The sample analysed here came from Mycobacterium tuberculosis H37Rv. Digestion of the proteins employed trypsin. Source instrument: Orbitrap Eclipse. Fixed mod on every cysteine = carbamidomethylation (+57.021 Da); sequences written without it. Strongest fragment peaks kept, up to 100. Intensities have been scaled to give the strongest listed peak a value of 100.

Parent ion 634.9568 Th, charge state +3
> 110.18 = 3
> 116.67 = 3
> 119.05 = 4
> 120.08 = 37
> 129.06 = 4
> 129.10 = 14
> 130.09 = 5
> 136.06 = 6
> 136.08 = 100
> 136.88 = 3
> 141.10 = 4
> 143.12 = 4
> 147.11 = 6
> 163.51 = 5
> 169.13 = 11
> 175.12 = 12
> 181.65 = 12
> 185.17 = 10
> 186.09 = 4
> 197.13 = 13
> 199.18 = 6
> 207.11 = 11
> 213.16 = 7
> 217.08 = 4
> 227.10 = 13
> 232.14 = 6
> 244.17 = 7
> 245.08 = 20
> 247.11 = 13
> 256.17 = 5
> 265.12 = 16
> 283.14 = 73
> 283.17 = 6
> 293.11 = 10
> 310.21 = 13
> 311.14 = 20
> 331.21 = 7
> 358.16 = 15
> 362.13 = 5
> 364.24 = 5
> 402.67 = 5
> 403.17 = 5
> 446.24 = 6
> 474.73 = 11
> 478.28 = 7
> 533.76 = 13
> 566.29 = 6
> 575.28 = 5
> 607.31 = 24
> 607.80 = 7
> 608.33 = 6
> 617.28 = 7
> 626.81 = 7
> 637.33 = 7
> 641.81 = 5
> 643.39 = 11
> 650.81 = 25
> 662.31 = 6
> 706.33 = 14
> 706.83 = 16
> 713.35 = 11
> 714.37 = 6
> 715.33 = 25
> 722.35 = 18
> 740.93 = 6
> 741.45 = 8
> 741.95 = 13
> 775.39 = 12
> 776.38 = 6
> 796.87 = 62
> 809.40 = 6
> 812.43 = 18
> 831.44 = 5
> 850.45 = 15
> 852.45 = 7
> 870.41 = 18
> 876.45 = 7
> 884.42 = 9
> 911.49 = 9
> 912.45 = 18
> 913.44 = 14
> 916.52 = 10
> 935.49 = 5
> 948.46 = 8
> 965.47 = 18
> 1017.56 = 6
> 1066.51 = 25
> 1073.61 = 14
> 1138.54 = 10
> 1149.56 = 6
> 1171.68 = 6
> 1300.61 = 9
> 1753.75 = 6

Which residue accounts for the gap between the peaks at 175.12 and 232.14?
The gap is 57.02, which matches glycine (G), residue mass 57.02.

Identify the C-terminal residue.
Arginine (R)

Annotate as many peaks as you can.
136.08 -> immonium Y, 283.14 -> a2, 796.87 -> y13^2, 120.08 -> immonium F, 650.81 -> y11^2, 715.33 -> y12^2, 1066.51 -> y9, 607.31 -> y5, 245.08 -> int. DE, 311.14 -> b2, 870.41 -> y14^2, 965.47 -> y8, 722.35 -> y6, 265.12 -> int. YE-28, 706.83 -> y12-17^2, 850.45 -> y7, 706.33 -> y12-18^2, 533.76 -> y9^2, 175.12 -> y1, 293.11 -> int. YE, 1300.61 -> y11, 331.21 -> y3, 478.28 -> y4, 232.14 -> y2, 641.81 -> y11-18^2, 217.08 -> int. ES

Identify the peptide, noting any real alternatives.
YFYESFTDKDEFVGR
ID confidence: almost certain

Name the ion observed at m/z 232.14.
m/z 232.14: y2, the last 2 residues (GR), charge 1+.